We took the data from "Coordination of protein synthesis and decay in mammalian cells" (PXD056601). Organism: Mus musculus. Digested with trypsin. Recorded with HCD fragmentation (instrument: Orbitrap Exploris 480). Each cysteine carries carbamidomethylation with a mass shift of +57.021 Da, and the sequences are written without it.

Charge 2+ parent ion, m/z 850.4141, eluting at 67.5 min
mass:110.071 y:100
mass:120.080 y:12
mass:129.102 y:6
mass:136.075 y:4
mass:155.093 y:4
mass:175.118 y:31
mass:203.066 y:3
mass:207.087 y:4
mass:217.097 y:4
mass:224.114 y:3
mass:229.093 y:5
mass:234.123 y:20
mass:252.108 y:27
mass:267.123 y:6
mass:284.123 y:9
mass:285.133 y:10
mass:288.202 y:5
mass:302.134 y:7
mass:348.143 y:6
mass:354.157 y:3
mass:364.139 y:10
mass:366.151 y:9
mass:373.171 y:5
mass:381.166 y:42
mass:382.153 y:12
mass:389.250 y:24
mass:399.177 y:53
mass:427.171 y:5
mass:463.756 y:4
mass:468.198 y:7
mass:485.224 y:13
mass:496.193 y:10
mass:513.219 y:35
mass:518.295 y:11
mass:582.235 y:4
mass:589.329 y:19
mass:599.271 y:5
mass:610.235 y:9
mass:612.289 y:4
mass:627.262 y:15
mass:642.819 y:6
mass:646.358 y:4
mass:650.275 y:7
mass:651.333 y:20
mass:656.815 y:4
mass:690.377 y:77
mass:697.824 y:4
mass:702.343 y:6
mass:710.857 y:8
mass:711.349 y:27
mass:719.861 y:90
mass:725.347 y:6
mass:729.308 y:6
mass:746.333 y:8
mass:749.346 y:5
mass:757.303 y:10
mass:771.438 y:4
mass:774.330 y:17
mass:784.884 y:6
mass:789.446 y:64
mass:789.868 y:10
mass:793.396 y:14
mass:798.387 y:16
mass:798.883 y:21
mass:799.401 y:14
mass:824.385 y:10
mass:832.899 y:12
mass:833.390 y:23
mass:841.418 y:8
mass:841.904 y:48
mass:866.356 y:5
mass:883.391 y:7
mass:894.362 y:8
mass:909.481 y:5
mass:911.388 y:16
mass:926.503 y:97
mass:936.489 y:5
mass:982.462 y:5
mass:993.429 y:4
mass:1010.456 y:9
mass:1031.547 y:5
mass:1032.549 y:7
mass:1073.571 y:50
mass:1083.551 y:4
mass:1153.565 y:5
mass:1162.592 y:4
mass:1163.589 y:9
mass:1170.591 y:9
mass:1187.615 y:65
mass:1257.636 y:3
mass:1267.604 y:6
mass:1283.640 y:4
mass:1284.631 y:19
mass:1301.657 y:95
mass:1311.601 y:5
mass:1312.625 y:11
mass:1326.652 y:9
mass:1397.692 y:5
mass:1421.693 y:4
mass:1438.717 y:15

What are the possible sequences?
#1 NFHNNFHVTAETLR [almost certain, 99%]

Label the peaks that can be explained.
110.071  immonium H
926.503  y8
1301.657  y11
719.861  y12 2+
690.377  y6
1187.615  y10
789.446  y7
399.177  b3
1073.571  y9
841.904  p-NH3 2+
381.166  b3-H2O
513.219  b4
175.118  y1
711.349  y12-NH3 2+
252.108  HN internal
389.250  y3
651.333  y11 2+
234.123  a2
589.329  y5
1284.631  y11-NH3
774.330  b6
911.388  b7
627.262  b5
1438.717  y12
793.396  y13 2+
485.224  a4
120.080  immonium F
382.153  b3-NH3
518.295  y4
285.133  FH internal
496.193  b4-NH3
757.303  b6-NH3
1010.456  b8
284.123  TAE-H2O internal
1170.591  y10-NH3
610.235  b5-NH3
366.151  HNN internal
841.418  p-H2O 2+
746.333  a6
894.362  b7-NH3
710.857  y12-H2O 2+
883.391  a7
302.134  TAE internal
784.884  y13-NH3 2+
642.819  y11-NH3 2+
288.202  y2
599.271  a5
909.481  y8-NH3
982.462  a8
229.093  NN internal
993.429  b8-NH3
1283.640  y11-H2O
463.756  y8 2+
1421.693  y12-NH3
771.438  y7-H2O
224.114  HN-CO internal